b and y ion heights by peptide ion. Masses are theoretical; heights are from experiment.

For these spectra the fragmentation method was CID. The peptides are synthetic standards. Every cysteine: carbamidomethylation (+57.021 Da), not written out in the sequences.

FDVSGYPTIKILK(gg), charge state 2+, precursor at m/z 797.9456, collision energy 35
261.156;0.090 "y1"
263.103;0.020 "b2"
362.171;0.020 "b3"
374.240;0.060 "y2"
449.203;0.020 "b4"
463.805;0.020 "y7²⁺"
487.324;0.030 "y3"
506.225;0.020 "b5"
573.848;0.010 "y9²⁺"
615.419;0.120 "y4"
617.364;0.030 "y10²⁺"
666.898;0.110 "y11²⁺"
667.871;0.030 "b12²⁺"
669.288;0.220 "b6"
724.411;0.010 "y12²⁺"
728.503;0.020 "y5"
766.341;0.010 "b7"
829.551;0.030 "y6"
926.603;1.000 "y7"
980.472;0.040 "b9"
1089.667;0.070 "y8"
1108.567;0.010 "b10"
1146.688;0.090 "y9"
1221.651;0.080 "b11"
1233.720;0.060 "y10"
1334.735;0.200 "b12"

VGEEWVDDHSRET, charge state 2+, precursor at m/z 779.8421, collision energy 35
286.140;0.090 "b3"
405.209;0.080 "y3"
415.182;0.130 "b4"
430.181;0.030 "y7²⁺"
479.715;0.050 "y8²⁺"
492.241;0.290 "y4"
572.755;0.290 "y9²⁺"
577.741;0.030 "b10²⁺"
601.262;0.250 "b5"
629.300;0.590 "y5"
637.276;0.250 "y10²⁺"
655.792;0.330 "b11²⁺"
700.330;0.220 "b6"
701.797;0.220 "y11²⁺"
720.313;0.960 "b12²⁺"
730.308;0.420 "y12²⁺"
744.327;0.620 "y6"
815.357;0.140 "b7"
859.354;1.000 "y7"
930.384;0.120 "b8"
958.422;0.750 "y8"
1067.443;0.280 "b9"
1144.502;0.480 "y9"
1154.475;0.090 "b10"
1273.544;0.060 "y10"
1310.576;0.020 "b11"
1459.608;0.010 "y12"

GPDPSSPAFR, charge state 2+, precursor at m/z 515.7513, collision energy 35
155.081;0.040 "b2"
175.119;0.010 "y1"
270.108;0.440 "b3"
322.187;0.010 "y2"
367.161;0.030 "b4"
381.201;0.280 "y7²⁺"
438.714;0.090 "y8²⁺"
454.193;0.040 "b5"
487.241;0.050 "y9²⁺"
490.277;0.210 "y4"
541.225;0.070 "b6"
577.309;0.100 "y5"
664.341;0.120 "y6"
761.394;1.000 "y7"
856.384;0.020 "b9"
876.421;0.170 "y8"

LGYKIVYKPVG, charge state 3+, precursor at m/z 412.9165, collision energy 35
171.113;0.040 "b2"
272.160;0.030 "y3"
282.163;0.040 "y5²⁺"
331.697;0.040 "y6²⁺"
337.715;0.080 "b6²⁺"
388.239;0.110 "y7²⁺"
400.255;0.040 "y4"
452.287;0.020 "y8²⁺"
462.271;0.040 "b4"
533.818;0.230 "y9²⁺"
562.329;1.000 "y10²⁺"
563.319;0.380 "y5"
575.355;0.060 "b5"
581.355;0.200 "b10²⁺"
662.387;0.050 "y6"
674.424;0.040 "b6"
775.471;0.030 "y7"
837.487;0.020 "b7"

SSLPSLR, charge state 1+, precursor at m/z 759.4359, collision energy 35
288.203;0.177 "y2"
375.235;0.029 "y3"
385.208;0.118 "b4"
472.288;1.000 "y4"
585.372;0.471 "y5"
672.404;0.118 "y6"

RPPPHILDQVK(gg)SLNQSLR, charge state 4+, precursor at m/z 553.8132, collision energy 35
175.119;0.040 "y1"
176.111;0.020 "b3²⁺"
224.637;0.010 "b4²⁺"
252.150;0.020 "y4²⁺"
254.161;0.170 "b2"
271.169;0.030 "b7³⁺"
288.203;0.070 "y2"
293.166;0.670 "b5²⁺"
309.172;0.040 "y5²⁺"
349.708;0.560 "b6²⁺"
351.214;0.060 "b3"
352.198;0.020 "b9³⁺"
353.868;0.020 "y8³⁺"
365.714;0.040 "y6²⁺"
375.235;0.290 "y3"
385.221;0.020 "b10³⁺"
386.891;0.010 "y9³⁺"
406.250;0.260 "b7²⁺"
409.230;0.060 "y7²⁺"
429.577;0.040 "y10³⁺"
448.267;0.070 "b4"
463.764;0.570 "b8²⁺"
465.933;0.160 "b11³⁺"
467.920;0.300 "y11³⁺"
494.944;0.080 "b12³⁺"
503.294;0.450 "y4"
505.614;0.050 "y12³⁺"
527.793;0.600 "b9²⁺"
530.299;0.430 "y8²⁺"
532.639;0.340 "b13³⁺"
543.309;0.150 "y13³⁺"
570.653;0.100 "b14³⁺"
577.327;1.000 "b10²⁺"
579.833;0.120 "y9²⁺"
585.326;0.450 "b5"
588.995;0.030 "y14³⁺"
613.339;0.060 "b15³⁺"
617.337;0.840 "y5"
621.346;0.060 "y15³⁺"
642.350;0.040 "b16³⁺"
643.862;0.080 "y10²⁺"
653.697;0.110 "y16³⁺"
680.045;0.070 "b17³⁺"
686.048;0.050 "y17³⁺"
698.410;0.460 "b6"
701.376;0.410 "y11²⁺"
730.421;0.240 "y6"
741.912;0.120 "b12²⁺"
757.918;0.420 "y12²⁺"
798.454;0.070 "b13²⁺"
811.494;0.030 "b7"
814.460;0.250 "y13²⁺"
817.453;0.550 "y7"
855.476;0.020 "b14²⁺"
882.989;0.010 "y14²⁺"
926.521;0.040 "b8"
1054.579;0.020 "b9"
1059.591;0.070 "y8"
1153.648;0.020 "b10"